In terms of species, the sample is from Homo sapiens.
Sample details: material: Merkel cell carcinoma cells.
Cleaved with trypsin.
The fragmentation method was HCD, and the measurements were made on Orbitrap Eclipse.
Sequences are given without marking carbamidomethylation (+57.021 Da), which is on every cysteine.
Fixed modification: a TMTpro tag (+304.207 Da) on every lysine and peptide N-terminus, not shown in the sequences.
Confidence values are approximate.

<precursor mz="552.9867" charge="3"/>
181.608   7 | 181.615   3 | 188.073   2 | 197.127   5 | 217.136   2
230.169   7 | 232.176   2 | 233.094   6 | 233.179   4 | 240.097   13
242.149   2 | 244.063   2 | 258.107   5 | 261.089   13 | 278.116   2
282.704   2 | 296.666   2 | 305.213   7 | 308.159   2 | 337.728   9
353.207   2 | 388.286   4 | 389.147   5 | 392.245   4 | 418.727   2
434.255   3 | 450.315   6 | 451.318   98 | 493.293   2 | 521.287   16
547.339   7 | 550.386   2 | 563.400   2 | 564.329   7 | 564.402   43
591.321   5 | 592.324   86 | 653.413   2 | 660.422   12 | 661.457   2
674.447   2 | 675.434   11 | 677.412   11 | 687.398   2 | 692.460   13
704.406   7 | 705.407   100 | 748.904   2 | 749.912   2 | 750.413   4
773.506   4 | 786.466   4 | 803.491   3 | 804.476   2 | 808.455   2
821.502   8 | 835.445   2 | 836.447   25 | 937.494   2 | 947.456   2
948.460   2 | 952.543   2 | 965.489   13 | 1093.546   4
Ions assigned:
451.318  y1 +K
564.402  y2 +L
282.704  y2 2+
692.460  y3 +Q
821.502  y4 +E
952.543  y5 +M
392.245  b1 +S
521.287  b2 +E
592.324  b3 +A
705.407  b4 +I
836.447  b5 +M
965.489  b6 +E
1093.546  b7 +Q
674.447  y3-H2O
675.434  y3-NH3
803.491  y4-H2O
804.476  y4-NH3
687.398  b4-H2O
493.293  a2
564.329  a3
677.412  a4
808.455  a5
937.494  a6
233.094  int. ME-CO
240.097  int. EQ-H2O
242.149  int. QL
258.107  int. EQ
261.089  int. ME
389.147  int. MEQ
305.213  intact tag
Candidates, best first:
* SEAIMEQLK (confidence 99%)
Bonds covered: 8 of 8; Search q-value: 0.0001; Taxon: Homo sapiens; Precursor neutral mass: 1655.938 Da